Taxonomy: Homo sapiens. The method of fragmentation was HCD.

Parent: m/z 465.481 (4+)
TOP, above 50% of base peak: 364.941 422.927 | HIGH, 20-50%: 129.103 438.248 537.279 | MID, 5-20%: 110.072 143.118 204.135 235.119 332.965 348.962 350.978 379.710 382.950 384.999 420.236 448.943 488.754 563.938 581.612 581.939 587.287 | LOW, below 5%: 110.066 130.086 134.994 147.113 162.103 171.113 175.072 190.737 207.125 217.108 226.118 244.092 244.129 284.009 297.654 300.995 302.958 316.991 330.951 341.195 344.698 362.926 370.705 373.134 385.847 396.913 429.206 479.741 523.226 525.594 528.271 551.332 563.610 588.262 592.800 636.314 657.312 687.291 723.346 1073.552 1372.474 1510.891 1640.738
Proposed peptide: VADKNEEPSSNHIPHGK
Chance of being right: 99%
Modified residues: none
Elemental formula: C78H123N25O28
Calculated monoisotopic mass: 1857.8969 Da
Matched intensity: 36%
From protein: Protein GOLM2 (GOLM2, Q6P4E1)
Position in protein: 224-240
Protein's organism: Homo sapiens
Neutral mass: 1857.895 Da
Residues whose order the peaks leave open: D3-K4, N5-E7, S9-N11
Ions assigned:
m/z 110.07: imm(H)
m/z 129.10: y1-18
m/z 130.09: y1-17
m/z 143.12: a2
m/z 147.11: y1
m/z 171.11: b2
m/z 204.14: y2
m/z 341.20: y3
m/z 344.70: y6^2
m/z 373.13: internal NEE
m/z 420.24: y4-18
m/z 438.25: y4
m/z 479.74: y9-18^2
m/z 488.75: y9^2
m/z 523.23: internal PSSNH
m/z 537.28: y10^2
m/z 551.33: y5
m/z 563.61: y15^3
m/z 587.29: y16^3
m/z 592.80: y11-18^2
m/z 636.31: internal PSSNHI
m/z 723.35: y13^2
m/z 1073.55: y10